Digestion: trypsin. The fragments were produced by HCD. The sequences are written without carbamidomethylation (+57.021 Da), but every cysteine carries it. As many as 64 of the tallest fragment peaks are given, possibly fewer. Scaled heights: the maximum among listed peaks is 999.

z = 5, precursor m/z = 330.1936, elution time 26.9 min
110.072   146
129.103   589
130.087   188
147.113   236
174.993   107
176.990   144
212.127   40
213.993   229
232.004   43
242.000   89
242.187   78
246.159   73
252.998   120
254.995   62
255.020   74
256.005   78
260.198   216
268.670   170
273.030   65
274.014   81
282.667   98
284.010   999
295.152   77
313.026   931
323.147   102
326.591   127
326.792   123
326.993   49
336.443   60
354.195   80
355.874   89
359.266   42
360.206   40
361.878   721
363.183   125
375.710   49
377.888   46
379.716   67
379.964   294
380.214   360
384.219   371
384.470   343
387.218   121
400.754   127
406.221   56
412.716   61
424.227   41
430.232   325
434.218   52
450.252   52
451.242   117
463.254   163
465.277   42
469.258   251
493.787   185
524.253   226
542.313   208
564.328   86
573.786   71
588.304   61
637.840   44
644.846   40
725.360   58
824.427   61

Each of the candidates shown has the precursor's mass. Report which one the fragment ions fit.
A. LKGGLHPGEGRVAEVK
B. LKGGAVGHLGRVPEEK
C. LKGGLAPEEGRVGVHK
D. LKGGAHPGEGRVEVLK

D - LKGGAHPGEGRVEVLK. Number of matched b and y ions: 4 for A, 4 for B, 4 for C and 19 for D.

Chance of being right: 0.99
Peak annotations: 147.113 (y(1)), 260.198 (y(2)), 359.266 (y(3)), 400.754 (y(7)(2+)), 465.277 (y(8)(2+)), 493.787 (y(9)(2+)), 542.313 (y(10)(2+)), 361.878 (y(10)(3+)), 450.252 (y(13)(3+)), 469.258 (y(14)(3+)), 242.187 (b(2)), 564.328 (b(6)), 282.667 (b(6)(2+)), 424.227 (b(9)(2+)), 354.195 (b(11)(3+)), 387.218 (b(12)(3+)), 644.846 (b(13)(2+)), 430.232 (b(13)(3+)), 463.254 (b(14)(3+)), 129.103 (y(1)-H2O), 130.087 (y(1)-NH3), 326.591 (precursor-H2O(5+)), 326.792 (precursor-NH3(5+)), 323.147 (int. GGAH), 110.072 (immonium H), 326.993 (precursor-NH3(5+) isotope)